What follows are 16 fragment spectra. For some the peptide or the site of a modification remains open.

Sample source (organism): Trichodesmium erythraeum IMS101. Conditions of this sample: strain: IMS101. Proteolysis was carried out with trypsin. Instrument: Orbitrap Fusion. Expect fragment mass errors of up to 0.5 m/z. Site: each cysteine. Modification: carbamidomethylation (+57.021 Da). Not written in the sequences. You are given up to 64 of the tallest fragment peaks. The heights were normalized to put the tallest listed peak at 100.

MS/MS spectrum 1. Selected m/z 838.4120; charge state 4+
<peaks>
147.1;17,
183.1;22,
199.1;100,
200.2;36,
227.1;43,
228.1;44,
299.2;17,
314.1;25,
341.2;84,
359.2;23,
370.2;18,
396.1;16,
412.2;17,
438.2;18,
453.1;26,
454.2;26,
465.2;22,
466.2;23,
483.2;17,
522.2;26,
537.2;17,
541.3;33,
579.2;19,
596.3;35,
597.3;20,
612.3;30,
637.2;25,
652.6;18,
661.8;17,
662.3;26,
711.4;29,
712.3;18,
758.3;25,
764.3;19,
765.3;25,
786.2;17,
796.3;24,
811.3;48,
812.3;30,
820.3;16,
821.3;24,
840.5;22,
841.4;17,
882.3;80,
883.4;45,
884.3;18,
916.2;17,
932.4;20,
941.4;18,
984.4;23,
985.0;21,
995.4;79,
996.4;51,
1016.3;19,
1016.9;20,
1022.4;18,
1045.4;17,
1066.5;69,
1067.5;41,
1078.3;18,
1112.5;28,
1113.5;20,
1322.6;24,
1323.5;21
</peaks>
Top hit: LINLAAAEGHPSAVM[Oxidation]DMSFANQALACEYLVK
Confidence: 50%
Other possibilities: LINLAAAEGHPSAVMDM[Oxidation]SFANQALACEYLVK, 40%
Fragment matches, assuming the first:
y1	147.1
y3	359.2
y4	522.2
y6	811.3
y7	882.3
y8	995.4
y9	1066.5
b2	227.1
b3	341.2
b6	596.3
b8	796.3
b20 2+	1022.4
y2-H2O	228.1
b6-NH3	579.2
a2	199.1
y6 isotope	812.3
y7 isotope	883.4
y8 isotope	996.4
y9 isotope	1067.5

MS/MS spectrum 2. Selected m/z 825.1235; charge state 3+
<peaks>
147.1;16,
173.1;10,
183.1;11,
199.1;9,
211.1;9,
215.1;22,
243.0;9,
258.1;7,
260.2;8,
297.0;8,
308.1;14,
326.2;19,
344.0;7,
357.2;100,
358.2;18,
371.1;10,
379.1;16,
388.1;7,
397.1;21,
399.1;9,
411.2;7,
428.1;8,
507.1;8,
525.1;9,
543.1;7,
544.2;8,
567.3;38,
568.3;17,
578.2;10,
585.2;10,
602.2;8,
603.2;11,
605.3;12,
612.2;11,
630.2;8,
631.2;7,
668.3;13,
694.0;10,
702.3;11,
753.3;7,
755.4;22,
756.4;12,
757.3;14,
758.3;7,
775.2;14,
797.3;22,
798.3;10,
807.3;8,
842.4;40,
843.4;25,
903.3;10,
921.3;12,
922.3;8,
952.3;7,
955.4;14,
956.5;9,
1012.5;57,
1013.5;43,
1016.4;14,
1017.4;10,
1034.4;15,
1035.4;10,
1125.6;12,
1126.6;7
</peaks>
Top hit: ELTAQSYQLLNSLGLSSTPIPLK
Confidence: 99%
Formula: C111H185N27O36 | Intensity explained: 68% | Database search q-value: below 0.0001
Fragment matches:
y1	147.1
y2	260.2
y3	357.2
y5	567.3
y6	668.3
y7	755.4
y8	842.4
y9	955.4
y10	1012.5
y11	1125.6
b2	243.0
b3	344.0
b5	543.1
b6	630.2
b8	921.3
b9	1034.4
b5-H2O	525.1
b6-H2O	612.2
b7-H2O	775.2
b9-H2O	1016.4
b15-H2O 2+	807.3
a2	215.1
a6	602.2
b4-H2O or b7 2+	397.1
b8-H2O or b17 2+	903.3
y3 isotope	358.2
y5 isotope	568.3
y7 isotope	756.4
y8 isotope	843.4
b8 isotope	922.3
y9 isotope	956.5
y10 isotope	1013.5
b9 isotope	1035.4
y11 isotope	1126.6

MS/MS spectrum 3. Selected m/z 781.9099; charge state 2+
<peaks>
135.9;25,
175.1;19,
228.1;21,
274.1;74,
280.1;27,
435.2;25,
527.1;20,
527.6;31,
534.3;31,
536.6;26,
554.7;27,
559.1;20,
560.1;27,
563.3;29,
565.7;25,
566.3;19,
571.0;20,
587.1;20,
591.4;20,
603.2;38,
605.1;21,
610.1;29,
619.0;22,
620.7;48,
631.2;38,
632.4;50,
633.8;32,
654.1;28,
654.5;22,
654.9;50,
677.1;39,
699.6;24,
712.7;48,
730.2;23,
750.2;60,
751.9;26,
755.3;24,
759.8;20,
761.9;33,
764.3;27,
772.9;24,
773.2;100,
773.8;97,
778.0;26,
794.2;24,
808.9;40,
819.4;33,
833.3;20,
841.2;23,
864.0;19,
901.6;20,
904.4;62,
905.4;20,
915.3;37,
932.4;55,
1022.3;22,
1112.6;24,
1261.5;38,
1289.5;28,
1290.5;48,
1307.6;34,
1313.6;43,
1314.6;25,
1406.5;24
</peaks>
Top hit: RVGGATYQVPMEVR
Confidence: 99%
Formula: C67H111N21O20S | Intensity explained: 29% | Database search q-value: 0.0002
Fragment matches:
y1	175.1
y2	274.1
y4	534.3
y5	631.2
y6	730.2
y12	1307.6
y12 2+	654.5
y13	1406.5
b8	833.3
b9	932.4
b12	1289.5
a2	228.1
precursor-H2O 2+	773.2
precursor-NH3 2+	773.8
immonium Y	135.9

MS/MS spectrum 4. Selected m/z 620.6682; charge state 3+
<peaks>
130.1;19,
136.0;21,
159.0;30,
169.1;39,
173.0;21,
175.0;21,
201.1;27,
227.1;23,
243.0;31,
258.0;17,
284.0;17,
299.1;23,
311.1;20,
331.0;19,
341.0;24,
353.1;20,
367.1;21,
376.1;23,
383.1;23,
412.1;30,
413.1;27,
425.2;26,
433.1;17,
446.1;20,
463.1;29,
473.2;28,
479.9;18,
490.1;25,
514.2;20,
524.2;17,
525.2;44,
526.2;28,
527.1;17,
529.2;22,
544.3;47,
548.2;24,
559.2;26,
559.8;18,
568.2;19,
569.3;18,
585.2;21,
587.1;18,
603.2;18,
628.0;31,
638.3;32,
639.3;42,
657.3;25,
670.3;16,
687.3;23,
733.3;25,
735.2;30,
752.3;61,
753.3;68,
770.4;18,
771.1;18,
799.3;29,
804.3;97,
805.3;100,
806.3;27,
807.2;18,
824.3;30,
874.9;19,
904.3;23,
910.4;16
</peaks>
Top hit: TVM[Oxidation]DIGGNQGTLIANIVK
Confidence: 90%
Formula: C79H138N22O27S | Intensity explained: 24% | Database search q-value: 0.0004
Fragment matches:
y4	473.2
y5	544.3
y6	657.3
y7	770.4
b2	201.1
b4	463.1
b8	804.3
y6-H2O	639.3
y7-H2O	752.3
a2	173.0
a5	548.2

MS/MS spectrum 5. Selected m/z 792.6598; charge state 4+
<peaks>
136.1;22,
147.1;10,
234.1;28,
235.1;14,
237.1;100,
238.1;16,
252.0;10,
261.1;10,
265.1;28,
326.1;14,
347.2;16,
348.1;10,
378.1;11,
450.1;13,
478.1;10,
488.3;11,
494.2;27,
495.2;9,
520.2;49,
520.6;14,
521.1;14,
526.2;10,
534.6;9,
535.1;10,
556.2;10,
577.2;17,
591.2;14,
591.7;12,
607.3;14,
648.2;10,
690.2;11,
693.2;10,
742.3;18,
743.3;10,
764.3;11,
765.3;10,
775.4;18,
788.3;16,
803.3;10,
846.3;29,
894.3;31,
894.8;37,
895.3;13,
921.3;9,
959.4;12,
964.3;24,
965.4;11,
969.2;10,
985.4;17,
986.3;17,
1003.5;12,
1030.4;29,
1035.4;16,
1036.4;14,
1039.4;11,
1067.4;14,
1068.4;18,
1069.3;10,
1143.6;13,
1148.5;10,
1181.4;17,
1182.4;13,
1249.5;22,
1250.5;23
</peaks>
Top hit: TYLINHPDLLSIPDNNDHNNFLIFLSK
Confidence: 99%
Formula: C145H219N37O43 | Intensity explained: 40% | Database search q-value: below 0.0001
Fragment matches:
y1	147.1
y2	234.1
y3	347.2
y4	494.2
y5	607.3
y14 2+	846.3
y15 2+	894.8
b2	265.1
b3	378.1
b6	742.3
b9	1067.4
y13-H2O 3+	520.2
b17-H2O 2+	959.4
a2	237.1
immonium Y	136.1
y4 isotope	495.2
b6 isotope	743.3

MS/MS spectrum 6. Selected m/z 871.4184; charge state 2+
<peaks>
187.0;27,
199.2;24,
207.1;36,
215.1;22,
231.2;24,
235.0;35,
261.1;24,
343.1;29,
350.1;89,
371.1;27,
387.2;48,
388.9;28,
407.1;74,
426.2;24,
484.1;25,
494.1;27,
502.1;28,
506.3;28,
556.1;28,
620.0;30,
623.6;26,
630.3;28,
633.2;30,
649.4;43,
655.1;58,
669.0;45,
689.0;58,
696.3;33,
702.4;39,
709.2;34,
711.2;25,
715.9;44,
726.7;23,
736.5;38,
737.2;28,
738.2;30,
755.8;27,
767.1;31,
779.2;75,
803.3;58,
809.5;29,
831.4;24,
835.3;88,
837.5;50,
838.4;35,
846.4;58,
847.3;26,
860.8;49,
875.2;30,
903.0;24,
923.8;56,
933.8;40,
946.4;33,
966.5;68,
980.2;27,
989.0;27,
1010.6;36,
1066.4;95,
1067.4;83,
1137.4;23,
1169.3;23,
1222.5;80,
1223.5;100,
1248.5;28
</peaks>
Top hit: SFDVGVIQSDSITMDK
Confidence: 90%
Formula: C74H120N18O28S | Intensity explained: 15% | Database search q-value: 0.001
Fragment matches:
y4	494.1
y7	809.5
y10	1137.4
b2	235.0
b3	350.1
b5	506.3
b8	846.4
b12	1248.5
a2	207.1
b8 isotope	847.3

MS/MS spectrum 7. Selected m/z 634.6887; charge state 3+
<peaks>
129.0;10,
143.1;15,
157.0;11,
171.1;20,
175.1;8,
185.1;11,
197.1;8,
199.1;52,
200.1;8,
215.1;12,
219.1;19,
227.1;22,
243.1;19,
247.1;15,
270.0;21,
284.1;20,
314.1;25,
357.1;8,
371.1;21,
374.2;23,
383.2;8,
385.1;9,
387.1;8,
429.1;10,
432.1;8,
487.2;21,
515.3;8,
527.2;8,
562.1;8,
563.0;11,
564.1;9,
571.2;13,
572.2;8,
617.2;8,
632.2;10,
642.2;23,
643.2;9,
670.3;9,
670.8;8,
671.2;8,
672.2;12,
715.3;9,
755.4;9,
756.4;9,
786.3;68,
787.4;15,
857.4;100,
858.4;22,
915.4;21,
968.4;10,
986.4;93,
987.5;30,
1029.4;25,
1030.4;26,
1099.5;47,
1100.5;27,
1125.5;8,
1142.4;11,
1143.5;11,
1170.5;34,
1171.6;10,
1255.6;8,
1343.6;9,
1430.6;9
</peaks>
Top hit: IIFVSSLLNCLATVSHK
Confidence: 99%
Formula: C86H144N22O24S | Intensity explained: 27% | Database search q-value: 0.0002
Fragment matches:
y2	284.1
y3	371.1
y5	571.2
y6	642.2
y7	755.4
y8	915.4
y9	1029.4
y9 2+	515.3
y10	1142.4
y11	1255.6
y12 2+	672.2
y13 2+	715.3
b2	227.1
b3	374.2
y1-H2O	129.0
y10-NH3	1125.5
b3-NH3	357.1
a2	199.1
y6 isotope	643.2

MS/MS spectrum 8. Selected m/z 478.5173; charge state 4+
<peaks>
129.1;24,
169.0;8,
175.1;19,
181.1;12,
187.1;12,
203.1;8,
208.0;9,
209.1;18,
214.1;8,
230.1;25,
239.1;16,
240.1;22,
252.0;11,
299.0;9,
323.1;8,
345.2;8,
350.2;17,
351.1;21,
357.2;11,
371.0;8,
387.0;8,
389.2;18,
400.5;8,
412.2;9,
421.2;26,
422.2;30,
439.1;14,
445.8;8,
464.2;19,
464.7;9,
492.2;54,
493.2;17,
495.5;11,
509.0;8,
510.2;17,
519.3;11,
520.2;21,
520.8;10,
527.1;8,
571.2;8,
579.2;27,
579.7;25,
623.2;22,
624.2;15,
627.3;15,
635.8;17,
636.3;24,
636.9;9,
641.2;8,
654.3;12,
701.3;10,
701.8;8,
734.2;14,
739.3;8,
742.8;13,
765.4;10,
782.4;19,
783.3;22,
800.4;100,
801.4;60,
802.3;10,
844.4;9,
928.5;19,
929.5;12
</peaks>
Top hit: QPAAAAMLTQKPSNINKK
Confidence: 90%
Formula: C82H143N25O25S | Intensity explained: 48% | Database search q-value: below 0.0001
Fragment matches:
y3	389.2
y7	800.4
y8	928.5
y10 2+	579.2
y11 2+	635.8
y12 2+	701.3
b5	439.1
b6	510.2
b7	641.2
b10 2+	492.2
y7-H2O	782.4
b2-H2O	208.0
b2-NH3	209.1
b4-H2O	350.2
b4-NH3	351.1
b5-H2O	421.2
b5-NH3	422.2
b7-H2O	623.2
y7 isotope	801.4
y8 isotope	929.5

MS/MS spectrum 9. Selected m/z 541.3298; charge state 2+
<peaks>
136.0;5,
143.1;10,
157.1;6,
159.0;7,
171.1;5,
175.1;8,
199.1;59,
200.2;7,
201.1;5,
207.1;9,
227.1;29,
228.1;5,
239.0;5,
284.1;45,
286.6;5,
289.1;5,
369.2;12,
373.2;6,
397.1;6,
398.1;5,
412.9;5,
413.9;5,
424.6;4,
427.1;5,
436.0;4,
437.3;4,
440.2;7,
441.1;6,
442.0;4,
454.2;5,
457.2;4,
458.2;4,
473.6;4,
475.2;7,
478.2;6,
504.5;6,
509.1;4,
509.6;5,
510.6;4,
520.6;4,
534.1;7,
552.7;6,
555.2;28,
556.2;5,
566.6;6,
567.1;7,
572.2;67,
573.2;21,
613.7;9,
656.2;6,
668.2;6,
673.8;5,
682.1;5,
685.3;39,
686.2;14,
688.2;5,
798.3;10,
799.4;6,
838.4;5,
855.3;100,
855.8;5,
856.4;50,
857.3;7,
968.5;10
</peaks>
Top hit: LLGILPWNR
Confidence: 99%
Formula: C52H84N14O11 | Intensity explained: 65% | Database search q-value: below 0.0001
Fragment matches:
y1	175.1
y2	289.1
y3	475.2
y4	572.2
y4 2+	286.6
y5	685.3
y6	798.3
y7	855.3
y8	968.5
b2	227.1
b3	284.1
b4	397.1
y1-H2O	157.1
y3-H2O	457.2
y4-NH3	555.2
y7-NH3	838.4
a2	199.1
a4	369.2
immonium W	159.0
y4-NH3 isotope	556.2
y4 isotope	573.2
y5 isotope	686.2
y6 isotope	799.4

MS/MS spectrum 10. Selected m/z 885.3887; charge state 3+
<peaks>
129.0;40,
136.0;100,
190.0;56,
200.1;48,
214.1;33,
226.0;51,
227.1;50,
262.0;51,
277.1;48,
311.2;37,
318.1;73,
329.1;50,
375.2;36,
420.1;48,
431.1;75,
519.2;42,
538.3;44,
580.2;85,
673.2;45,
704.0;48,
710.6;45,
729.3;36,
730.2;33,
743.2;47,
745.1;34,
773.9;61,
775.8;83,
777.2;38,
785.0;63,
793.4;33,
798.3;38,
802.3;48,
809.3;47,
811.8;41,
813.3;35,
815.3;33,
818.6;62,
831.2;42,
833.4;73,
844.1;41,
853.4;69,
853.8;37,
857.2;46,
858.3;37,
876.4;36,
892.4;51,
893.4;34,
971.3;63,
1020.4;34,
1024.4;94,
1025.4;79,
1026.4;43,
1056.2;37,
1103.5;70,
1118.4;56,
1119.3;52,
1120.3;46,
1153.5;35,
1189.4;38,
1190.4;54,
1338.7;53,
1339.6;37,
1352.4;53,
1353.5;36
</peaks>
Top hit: GLDGEEETPQFVYAFNNYCGTSR
Confidence: 99%
Formula: C115H164N30O41S | Intensity explained: 19% | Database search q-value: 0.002
Fragment matches:
y2	262.0
y4	420.1
y5	580.2
y6	743.2
y7	857.2
y8	971.3
y9	1118.4
y10	1189.4
b8	831.2
b8-H2O	813.3
immonium Y	136.0

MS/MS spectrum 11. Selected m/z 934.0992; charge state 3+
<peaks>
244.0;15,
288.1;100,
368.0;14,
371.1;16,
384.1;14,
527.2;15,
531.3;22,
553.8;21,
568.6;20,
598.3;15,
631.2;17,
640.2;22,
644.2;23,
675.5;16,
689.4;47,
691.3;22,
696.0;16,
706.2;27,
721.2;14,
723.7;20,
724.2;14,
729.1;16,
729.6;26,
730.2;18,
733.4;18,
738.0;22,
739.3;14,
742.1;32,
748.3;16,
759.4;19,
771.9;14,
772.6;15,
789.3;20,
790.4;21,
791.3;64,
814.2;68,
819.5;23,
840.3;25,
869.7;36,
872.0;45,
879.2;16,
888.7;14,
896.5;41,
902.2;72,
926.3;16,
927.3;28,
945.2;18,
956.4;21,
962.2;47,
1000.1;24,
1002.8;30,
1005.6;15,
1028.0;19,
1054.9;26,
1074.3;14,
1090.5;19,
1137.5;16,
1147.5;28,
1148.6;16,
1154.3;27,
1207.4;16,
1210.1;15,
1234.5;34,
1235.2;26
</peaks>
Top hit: IGMDQNANTIIM[Oxidation]TM[Oxidation]SADSDDIKDLR
Confidence: 75%
Other possibilities: IGM[Oxidation]DQNANTIIMTM[Oxidation]SADSDDIKDLR, 10%
Fragment matches, assuming the first:
y2	288.1
y4	531.3
y5	644.2
y6	759.4
y10	1147.5
y11	1234.5
y12 2+	691.3
y13 2+	742.1
y15 2+	872.0
y24 3+	896.5
b7	730.2
b9	945.2
b9-H2O	927.3
a6	631.2
y10 isotope	1148.6

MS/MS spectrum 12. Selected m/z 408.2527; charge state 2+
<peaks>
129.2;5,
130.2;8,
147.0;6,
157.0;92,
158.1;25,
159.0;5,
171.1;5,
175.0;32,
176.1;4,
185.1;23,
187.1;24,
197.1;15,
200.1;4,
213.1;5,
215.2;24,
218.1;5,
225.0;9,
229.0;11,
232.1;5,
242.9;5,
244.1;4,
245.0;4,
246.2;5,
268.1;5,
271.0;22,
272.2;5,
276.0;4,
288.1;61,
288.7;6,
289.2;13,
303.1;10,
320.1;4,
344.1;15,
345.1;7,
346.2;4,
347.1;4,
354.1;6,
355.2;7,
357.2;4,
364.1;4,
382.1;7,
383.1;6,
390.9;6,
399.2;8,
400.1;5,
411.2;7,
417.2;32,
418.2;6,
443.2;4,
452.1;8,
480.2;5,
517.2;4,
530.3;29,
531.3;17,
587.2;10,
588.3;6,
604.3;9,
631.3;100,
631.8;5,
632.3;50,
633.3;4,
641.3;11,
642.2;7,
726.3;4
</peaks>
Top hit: AITLEIR
Confidence: 99%
Formula: C36H66N10O11 | Intensity explained: 49% | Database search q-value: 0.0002
Fragment matches:
y1	175.0
y2	288.1
y3	417.2
y4	530.3
y5	631.3
b2	185.1
b6	641.3
y2-NH3	271.0
y6-H2O	726.3
b3-H2O	268.1
a2	157.0
y3 isotope	418.2

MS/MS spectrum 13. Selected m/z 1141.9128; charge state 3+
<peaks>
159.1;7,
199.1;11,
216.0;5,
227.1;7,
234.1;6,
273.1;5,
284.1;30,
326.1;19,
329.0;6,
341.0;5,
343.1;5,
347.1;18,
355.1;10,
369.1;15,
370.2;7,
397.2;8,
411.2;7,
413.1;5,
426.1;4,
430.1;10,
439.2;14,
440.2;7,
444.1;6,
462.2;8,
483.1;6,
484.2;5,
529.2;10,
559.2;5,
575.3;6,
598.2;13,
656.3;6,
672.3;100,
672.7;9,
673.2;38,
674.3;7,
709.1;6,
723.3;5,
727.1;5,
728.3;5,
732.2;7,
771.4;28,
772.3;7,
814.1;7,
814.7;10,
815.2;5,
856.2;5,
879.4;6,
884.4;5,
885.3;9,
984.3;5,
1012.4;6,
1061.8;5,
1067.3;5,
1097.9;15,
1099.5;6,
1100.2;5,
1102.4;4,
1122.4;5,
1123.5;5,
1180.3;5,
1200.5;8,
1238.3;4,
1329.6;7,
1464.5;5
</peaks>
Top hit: IIGLPEQQDEEQTIENWAETSQLVPLDLSK
Confidence: 99%
Formula: C150H239N37O54 | Intensity explained: 50% | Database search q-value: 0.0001
Fragment matches:
y2	234.1
y3	347.1
y4	462.2
y5	575.3
y6	672.3
y7	771.4
y8	884.4
y10	1099.5
y11	1200.5
y12	1329.6
b2	227.1
b3	284.1
b4	397.2
b8	879.4
b10	1123.5
y2-H2O	216.0
y3-H2O	329.0
y4-H2O	444.1
b13-NH3	1464.5
a2	199.1
a4	369.1
a7	723.3
immonium W	159.1
y7 isotope	772.3

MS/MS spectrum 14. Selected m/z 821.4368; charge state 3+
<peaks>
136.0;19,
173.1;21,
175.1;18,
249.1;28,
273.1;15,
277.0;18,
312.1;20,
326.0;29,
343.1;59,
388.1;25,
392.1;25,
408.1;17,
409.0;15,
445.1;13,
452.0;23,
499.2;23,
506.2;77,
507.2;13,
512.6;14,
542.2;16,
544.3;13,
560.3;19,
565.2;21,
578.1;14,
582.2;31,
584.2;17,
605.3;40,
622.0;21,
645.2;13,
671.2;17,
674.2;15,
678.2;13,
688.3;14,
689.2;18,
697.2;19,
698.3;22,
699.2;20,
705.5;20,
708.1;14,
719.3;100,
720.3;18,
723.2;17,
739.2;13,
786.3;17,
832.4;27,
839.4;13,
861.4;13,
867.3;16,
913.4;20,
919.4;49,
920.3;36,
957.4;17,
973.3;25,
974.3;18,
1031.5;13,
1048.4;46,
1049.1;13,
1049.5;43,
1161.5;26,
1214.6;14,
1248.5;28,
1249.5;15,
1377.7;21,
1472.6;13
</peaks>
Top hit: YIDPVTGNILQSLESLNVYPAR
Confidence: 99%
Formula: C111H176N28O35 | Intensity explained: 55% | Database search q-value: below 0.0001
Fragment matches:
y1	175.1
y3	343.1
y4	506.2
y5	605.3
y6	719.3
y7	832.4
y8	919.4
y9	1048.4
y10	1161.5
y11	1248.5
b2	277.0
b3	392.1
b6	689.2
b9	973.3
b11	1214.6
b13 2+	708.1
y3-NH3	326.0
y9-NH3	1031.5
y13-NH3	1472.6
b6-H2O	671.2
a2	249.1
a5	560.3
immonium Y	136.0
y4 isotope	507.2
y6 isotope	720.3
y8 isotope	920.3
b9 isotope	974.3
y11 isotope	1249.5

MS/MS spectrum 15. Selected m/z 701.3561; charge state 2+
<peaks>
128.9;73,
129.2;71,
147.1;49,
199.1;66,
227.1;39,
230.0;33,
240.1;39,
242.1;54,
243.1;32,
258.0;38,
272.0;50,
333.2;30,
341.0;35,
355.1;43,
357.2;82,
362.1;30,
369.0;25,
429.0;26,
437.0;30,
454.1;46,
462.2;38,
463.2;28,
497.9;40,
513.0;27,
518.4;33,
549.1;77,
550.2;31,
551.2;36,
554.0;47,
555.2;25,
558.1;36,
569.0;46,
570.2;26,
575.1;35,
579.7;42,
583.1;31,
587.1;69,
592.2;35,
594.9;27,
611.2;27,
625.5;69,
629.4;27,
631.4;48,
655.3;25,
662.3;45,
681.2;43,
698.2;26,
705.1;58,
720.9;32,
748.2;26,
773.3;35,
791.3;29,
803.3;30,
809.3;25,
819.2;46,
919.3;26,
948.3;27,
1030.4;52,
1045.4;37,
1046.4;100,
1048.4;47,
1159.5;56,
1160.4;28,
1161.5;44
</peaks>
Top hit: LKDPENLENMAK
Confidence: 99%
Formula: C59H100N16O21S | Intensity explained: 19% | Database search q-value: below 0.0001
Fragment matches:
y1	147.1
y5	592.2
y6	705.1
y7	819.2
y8	948.3
y9	1045.4
b2	242.1
b3	357.2
b4	454.1
b5	583.1
b4-NH3	437.0

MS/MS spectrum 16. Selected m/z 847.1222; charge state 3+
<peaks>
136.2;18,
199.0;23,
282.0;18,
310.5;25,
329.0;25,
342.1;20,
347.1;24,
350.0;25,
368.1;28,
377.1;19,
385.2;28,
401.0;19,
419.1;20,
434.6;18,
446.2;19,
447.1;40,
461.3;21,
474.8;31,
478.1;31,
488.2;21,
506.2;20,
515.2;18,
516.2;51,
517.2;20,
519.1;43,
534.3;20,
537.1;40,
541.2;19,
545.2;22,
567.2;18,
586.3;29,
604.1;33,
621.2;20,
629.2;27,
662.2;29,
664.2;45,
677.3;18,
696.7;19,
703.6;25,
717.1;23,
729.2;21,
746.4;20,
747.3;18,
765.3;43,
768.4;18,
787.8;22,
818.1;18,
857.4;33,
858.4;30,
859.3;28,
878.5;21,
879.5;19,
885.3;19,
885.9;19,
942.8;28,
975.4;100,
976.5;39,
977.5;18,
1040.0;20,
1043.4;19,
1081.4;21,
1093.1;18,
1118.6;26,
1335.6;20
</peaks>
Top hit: IIDFPSGM[Oxidation]AQEFVLPLALAYSLK
Confidence: 90%
Formula: C120H187N25O33S | Intensity explained: 22% | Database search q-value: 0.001
Fragment matches:
y3	347.1
y7	765.3
y8	878.5
y9	975.4
y9 2+	488.2
b3	342.1
b5	586.3
b9 2+	474.8
a2	199.0
y6-NH3 or b12 2+	677.3
y9 isotope	976.5